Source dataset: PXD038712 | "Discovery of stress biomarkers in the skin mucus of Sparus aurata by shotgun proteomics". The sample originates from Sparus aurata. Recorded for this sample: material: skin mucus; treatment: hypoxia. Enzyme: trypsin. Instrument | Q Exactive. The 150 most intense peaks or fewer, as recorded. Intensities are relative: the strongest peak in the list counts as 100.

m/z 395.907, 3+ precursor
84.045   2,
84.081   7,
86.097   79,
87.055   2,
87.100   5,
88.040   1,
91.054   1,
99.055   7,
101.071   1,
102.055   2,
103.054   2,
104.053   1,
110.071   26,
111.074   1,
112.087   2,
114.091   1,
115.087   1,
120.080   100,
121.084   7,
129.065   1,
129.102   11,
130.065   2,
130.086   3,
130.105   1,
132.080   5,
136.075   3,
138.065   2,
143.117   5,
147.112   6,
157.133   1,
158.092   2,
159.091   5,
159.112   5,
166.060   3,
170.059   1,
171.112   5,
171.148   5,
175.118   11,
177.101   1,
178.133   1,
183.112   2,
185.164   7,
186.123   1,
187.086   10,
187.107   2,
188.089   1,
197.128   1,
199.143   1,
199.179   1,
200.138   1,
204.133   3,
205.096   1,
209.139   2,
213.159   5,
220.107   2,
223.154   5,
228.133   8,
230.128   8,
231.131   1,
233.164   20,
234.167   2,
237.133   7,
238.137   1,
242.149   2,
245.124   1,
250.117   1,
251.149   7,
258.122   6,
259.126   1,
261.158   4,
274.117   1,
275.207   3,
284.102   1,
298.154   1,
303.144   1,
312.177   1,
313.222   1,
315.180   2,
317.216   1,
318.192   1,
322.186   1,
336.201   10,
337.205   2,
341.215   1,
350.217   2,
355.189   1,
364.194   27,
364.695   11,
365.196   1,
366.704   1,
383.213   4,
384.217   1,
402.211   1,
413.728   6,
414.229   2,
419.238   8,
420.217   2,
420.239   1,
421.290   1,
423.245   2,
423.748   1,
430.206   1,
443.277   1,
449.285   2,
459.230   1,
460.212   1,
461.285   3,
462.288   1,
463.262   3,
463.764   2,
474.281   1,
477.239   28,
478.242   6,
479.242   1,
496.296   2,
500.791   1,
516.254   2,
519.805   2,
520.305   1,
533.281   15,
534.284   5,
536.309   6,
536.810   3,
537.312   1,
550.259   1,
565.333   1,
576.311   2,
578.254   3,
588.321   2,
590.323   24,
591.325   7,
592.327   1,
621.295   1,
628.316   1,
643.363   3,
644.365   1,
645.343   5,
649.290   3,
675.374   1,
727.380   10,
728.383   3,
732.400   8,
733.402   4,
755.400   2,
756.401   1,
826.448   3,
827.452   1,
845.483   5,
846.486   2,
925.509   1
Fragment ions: 147.11: y(1) +K; 275.21: y(2) +K; 461.29: y(3) +W; 576.31: y(4) +D; 675.37: y(5) +V; 732.40: y(6) +G; 366.70: y(6)++; 845.48: y(7) +L; 423.25: y(7)++; 171.11: b(2) +LG; 242.15: b(3) +A; 341.22: b(4) +V; 129.10: y(1)-H2O; 130.09: y(1)-NH3; 443.28: y(3)-H2O; 143.12: a(2); 313.22: a(4); 228.13: internal GAV; 430.21: internal DWK; 84.08: imm. K-NH3; 86.10: imm. L/I; 88.04: imm. D; 159.09: imm. W; 87.10: imm. L/I iso1; 130.11: y(1)-H2O iso1; 423.75: y(7)++ iso1; 462.29: y(3) iso1; 733.40: y(6) iso1; 846.49: y(7) iso1
Proposed peptides:
- LGAVLGVDWKK	strong, 90%
Mods: none
Molecular formula: C56H92N14O14
Calculated monoisotopic mass: 1184.6917 Da
From protein: Caspase a (LOC115594230, A0A671UXN2)
Organism: Sparus aurata
Residues the ladder does not order: L1-G2
Likely interfering peptide: FLVVHLGGTSR, 3+, precursor 395.89. Ions: 175.12: y(1); 261.16: b(2); 420.22: y(4); 477.24: y(5); 590.32: y(6); 727.38: y(7); 826.45: y(8)